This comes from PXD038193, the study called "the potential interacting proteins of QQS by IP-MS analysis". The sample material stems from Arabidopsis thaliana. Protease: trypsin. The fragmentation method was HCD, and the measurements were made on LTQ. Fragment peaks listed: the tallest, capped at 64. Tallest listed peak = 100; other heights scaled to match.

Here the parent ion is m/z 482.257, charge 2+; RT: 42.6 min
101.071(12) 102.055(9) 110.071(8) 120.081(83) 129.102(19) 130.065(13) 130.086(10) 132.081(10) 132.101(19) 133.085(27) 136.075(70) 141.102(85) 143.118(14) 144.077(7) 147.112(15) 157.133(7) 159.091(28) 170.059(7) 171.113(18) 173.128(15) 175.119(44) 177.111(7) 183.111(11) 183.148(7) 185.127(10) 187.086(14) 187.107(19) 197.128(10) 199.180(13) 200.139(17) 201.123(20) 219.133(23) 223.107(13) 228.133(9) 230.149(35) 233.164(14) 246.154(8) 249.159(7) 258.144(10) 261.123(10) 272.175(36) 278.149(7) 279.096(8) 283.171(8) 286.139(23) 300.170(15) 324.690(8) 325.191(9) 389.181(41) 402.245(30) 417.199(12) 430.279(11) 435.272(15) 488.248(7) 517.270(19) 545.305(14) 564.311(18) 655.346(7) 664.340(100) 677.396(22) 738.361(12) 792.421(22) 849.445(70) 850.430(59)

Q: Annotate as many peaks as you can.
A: imm(F) at 120.08, imm(W) at 159.09, y1 at 175.12, a2 at 272.18, b2 at 300.17, y3 at 402.25, y6-17^2 at 417.20, y4 at 517.27, y5 at 664.34

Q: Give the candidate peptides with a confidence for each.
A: IWFDNLR - 0.98
Probably mixed in: IGDLELFR (2+), giving b2 at 171.11, b3 at 286.14, y3 at 435.27, y4 at 564.31, y5 at 677.40, y6 at 792.42, y7 at 849.45